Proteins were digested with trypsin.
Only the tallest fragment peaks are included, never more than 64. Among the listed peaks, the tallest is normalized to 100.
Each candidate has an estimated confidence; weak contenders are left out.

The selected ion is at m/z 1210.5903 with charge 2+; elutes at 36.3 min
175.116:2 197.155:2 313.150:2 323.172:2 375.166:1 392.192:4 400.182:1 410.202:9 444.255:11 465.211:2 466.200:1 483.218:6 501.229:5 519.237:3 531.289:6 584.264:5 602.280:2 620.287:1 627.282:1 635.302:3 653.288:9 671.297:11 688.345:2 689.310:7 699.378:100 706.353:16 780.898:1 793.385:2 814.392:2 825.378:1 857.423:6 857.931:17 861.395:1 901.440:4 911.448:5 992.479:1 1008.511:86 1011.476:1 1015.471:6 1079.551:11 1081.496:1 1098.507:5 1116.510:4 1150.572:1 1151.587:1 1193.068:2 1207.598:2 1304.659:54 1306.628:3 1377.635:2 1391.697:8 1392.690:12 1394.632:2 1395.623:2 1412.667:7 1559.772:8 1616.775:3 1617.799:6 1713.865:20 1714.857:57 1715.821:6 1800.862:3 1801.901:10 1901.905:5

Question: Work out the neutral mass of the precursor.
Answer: Mass (neutral) 2419.166 Da, computed as (m/z − 1.00728) × 2.

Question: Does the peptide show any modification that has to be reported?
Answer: No, nothing to report.

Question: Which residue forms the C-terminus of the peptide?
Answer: Arginine [R].

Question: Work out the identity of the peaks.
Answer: 699.38 is y7; 1008.51 is y10; 1304.66 is y14; 1713.87 is y19; 1392.69 is y15 isotope; 1079.55 is y11; 444.26 is y4; 410.20 is PGPAS internal; 1391.70 is y15; 1559.77 is y17; 1412.67 is b17; 689.31 is b8-H2O; 857.42 is y19++; 531.29 is y5; 911.45 is y9; 1098.51 is b13-H2O; 1901.91 is y21; 501.23 is b6-H2O; 1116.51 is b13; 1800.86 is y20; 1616.78 is y18; 519.24 is b6; 175.12 is y1; 323.17 is PGPA internal; 1207.60 is y13; 602.28 is b7-H2O; 1395.62 is b17-H2O isotope; 1394.63 is b17-H2O; 313.15 is GPAS internal; 814.39 is y8; 620.29 is b7; 1150.57 is y12; 861.40 is b10; 1011.48 is b12-H2O

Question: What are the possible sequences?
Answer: TSTTGATSPGPASPGAAPPDPASPTAR 99%

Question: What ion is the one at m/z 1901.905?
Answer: The ion y21 gives the peak at m/z 1901.905; it corresponds to the last 21 residues (TSPGPASPGAAPPDPASPTAR), charge 1+.

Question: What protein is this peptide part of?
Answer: Methyltransferase (SMACR_02092, A0A8S8ZKD6), residues 24 to 50.

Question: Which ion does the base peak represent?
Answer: m/z 699.378 is y7: the last 7 residues (PASPTAR), charge 1+.

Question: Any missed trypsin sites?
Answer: No missed sites.